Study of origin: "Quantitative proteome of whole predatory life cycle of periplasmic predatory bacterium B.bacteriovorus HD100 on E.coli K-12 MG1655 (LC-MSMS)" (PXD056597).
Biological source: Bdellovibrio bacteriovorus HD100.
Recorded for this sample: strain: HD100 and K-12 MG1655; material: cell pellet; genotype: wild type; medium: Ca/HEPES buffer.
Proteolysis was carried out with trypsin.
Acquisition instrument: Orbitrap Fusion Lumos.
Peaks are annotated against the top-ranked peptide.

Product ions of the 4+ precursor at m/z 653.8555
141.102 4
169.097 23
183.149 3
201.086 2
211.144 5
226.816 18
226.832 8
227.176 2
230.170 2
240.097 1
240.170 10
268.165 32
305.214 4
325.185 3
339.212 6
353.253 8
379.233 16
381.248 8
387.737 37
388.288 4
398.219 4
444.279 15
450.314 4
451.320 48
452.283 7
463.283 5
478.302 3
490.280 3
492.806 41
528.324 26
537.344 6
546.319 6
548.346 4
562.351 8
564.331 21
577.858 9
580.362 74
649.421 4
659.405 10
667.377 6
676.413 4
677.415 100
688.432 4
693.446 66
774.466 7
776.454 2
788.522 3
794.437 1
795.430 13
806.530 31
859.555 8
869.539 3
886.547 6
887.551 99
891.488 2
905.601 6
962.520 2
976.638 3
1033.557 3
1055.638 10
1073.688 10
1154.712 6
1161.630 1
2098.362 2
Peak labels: y4 (776.454), y5 +D (891.488), y6 +A (962.520), y7 +A (1033.557), y8 +Q (1161.630), b1 +(tmtpro)-F (452.283), b3 +SQ (667.377), b4 +Q (795.430), intact tag (305.214)
Candidate peptides:
1. (tmtpro)-FSQQIAELMVQAADSTK(tmtpro)H, probability 0.90
Molecular formula: C102[13C]14H188N26[15N]4O35S; Calculated mass: 2611.3925 Da; Precursor mass error: +0.1 ppm; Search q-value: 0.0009; Stretches of unproven order: S2-Q3, I5-V10, S15-H18
Further peaks fit a co-eluting peptide: (tmtpro)-SATLPLPAVILEK(tmtpro), charge 3, m/z 654.08; its peaks: y1 (451.320), b2 (463.283), b3 (564.331), y2 (580.362), b4 (677.415), y3 (693.446), b5 (774.466), y4 (806.530), b6 (887.551), y5 (905.601), y6 (976.638), b8 (1055.638), y7 (1073.688), b9 (1154.712)